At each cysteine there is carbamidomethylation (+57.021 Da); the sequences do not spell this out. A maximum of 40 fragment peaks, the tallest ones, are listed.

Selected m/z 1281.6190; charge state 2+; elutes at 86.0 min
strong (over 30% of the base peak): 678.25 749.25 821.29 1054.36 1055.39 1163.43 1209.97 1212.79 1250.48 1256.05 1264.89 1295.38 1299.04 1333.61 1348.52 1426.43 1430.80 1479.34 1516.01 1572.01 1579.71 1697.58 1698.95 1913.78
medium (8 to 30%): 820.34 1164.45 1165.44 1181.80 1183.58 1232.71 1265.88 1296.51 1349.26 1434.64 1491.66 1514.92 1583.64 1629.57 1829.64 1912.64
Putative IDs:
#1 LYNFISQNSAELQSFAAEMGVSR: 60%
Peak labels: y6 = 678.25, y7 = 749.25, y8 = 820.34, y10 = 1054.36, y11-NH3 = 1165.44, y12 = 1295.38, y12 isotope = 1296.51, b13-NH3 = 1491.66

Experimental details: Digestion enzyme: trypsin. The peptide ions were fragmented by CID. The fragment scans are low resolution (about ±0.5 m/z).